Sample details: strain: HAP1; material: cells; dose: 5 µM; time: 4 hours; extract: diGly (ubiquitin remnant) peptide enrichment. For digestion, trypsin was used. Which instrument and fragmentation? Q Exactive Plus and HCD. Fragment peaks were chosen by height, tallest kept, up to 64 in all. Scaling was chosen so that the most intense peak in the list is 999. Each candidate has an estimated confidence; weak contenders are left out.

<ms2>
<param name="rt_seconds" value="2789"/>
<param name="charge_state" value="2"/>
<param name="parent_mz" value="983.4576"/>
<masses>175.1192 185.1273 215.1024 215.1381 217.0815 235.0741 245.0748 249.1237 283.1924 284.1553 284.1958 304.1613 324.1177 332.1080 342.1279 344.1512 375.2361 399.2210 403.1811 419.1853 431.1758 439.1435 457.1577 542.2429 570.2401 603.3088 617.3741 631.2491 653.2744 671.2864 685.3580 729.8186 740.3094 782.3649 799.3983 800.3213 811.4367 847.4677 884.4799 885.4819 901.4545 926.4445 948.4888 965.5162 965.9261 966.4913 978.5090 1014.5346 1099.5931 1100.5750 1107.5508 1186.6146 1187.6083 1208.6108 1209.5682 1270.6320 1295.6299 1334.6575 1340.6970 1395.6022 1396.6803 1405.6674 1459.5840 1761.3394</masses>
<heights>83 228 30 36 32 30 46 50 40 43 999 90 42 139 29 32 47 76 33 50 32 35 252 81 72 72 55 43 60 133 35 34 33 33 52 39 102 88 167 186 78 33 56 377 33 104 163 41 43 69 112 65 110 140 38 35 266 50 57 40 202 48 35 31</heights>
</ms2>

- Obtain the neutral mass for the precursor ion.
  1964.901 Da, where the mass equals 2 times (m/z − 1.00728).

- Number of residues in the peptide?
  Number of residues: 16.

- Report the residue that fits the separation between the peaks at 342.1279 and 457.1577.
  The gap amounts to 115.0298; the matching residue is aspartate (D) at residue mass 115.0269.

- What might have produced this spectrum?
  [-17.0265]-QTEDLTSTEMTEK[+114.0429]SIR 99%

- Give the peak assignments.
    1295.6299 y10
  457.1577 b4
  1396.6803 y11
  978.5090 y7
  1208.6108 y9
  671.2864 b6
  1107.5508 y8
  847.4677 y6
  175.1192 y1
  542.2429 a5
  570.2401 b5
  653.2744 b6-18
  617.3741 y4
  375.2361 y3
  324.1177 b3-18
  439.1435 b4-18
  740.3094 b7-18
  342.1279 b3

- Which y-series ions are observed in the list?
  y1, y3, y4, y6, y7, y8, y9, y10 and y11.

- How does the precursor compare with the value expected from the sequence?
  The computed m/z is 983.4571; the error is therefore +0.5 ppm.

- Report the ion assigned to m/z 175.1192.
  The peak at m/z 175.1192 is the ion y1, which here means the last residue (R), charge 1+.

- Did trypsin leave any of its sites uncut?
  No missed cleavages.